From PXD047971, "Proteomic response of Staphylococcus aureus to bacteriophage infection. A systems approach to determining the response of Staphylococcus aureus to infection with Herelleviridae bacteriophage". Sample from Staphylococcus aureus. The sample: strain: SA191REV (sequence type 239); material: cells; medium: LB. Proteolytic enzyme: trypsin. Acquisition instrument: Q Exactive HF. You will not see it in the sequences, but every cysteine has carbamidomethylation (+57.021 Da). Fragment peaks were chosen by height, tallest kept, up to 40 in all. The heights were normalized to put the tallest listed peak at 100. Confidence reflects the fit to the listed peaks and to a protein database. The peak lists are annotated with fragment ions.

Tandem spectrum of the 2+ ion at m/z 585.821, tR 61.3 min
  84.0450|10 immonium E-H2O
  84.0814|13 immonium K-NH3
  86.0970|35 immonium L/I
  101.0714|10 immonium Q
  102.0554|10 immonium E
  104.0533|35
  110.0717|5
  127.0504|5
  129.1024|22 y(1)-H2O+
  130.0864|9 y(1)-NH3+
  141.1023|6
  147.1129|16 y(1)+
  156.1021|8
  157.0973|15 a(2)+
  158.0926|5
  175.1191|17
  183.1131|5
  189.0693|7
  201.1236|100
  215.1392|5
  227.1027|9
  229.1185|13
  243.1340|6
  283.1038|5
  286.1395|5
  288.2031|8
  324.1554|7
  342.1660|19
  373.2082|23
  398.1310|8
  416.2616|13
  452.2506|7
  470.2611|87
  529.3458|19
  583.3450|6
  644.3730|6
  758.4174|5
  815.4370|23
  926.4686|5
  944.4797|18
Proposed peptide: SPQEQLELVK (uncertain); alternatively AAPCEILAGLR (outside chance)
Measured neutral mass: 1169.627 Da
Apparently also in the isolation window: DIEGNDIQLR (2+, m/z 586.80): y(1)+ 175.12, b(2)+ 229.12, y(2)+ 288.20, y(3)+ 416.26, y(4)+ 529.35, y(5)+ 644.37, y(6)+ 758.42, y(7)+ 815.44, y(8)+ 944.48